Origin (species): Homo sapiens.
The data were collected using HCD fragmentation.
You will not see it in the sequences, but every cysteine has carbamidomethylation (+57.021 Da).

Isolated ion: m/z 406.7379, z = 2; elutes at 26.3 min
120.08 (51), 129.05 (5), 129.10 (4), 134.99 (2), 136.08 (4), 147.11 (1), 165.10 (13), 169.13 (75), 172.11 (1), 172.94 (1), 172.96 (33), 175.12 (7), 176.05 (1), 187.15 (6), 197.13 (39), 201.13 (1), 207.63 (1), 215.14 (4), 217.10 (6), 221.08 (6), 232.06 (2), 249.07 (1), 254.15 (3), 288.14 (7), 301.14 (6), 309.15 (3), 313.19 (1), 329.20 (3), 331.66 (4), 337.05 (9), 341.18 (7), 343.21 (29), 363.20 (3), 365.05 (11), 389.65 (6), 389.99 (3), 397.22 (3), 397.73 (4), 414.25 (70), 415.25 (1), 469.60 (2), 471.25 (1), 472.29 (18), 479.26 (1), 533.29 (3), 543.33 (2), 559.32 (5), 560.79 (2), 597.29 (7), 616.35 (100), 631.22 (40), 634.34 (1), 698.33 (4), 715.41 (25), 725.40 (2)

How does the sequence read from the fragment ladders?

Precursor record: m/z 406.7379 | charge 2+ | neutral mass 811.461 Da.

Take water plus a proton (19.018) as the start and read the y series from the C-terminus:
y1 175.12: +156.10 = R
y ion 472.29: +297.17 = a gap, left open
y ion 559.32: +87.03 = S
y ion 616.35: +57.03 = G
y ion 715.41: +99.06 = V
From the final y ion to the full peptide (MH+): 97.06 = P

For the b series, read from the N-terminus and start from a proton (1.007):
b2 197.13: +196.12 = a gap, perhaps P + V
b3 254.15: +57.02 = G
b4 341.18: +87.03 = S

What the steps support is PVGS[297.17 Da]R; they leave the rest open.

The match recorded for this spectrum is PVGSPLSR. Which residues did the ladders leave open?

PLS weighs 297.169, for the gap of 297.17.
The whole peptide comes to 811.455 Da, against 811.461 measured.

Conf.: 98%
Assignments: y6 616.35, a2 169.13, b2 197.13, y7 715.41, y4 472.29, b4 341.18, y1 175.12, y5 559.32, precursor-H2O++ 397.73, b3 254.15, internal-LS 201.13, a4 313.19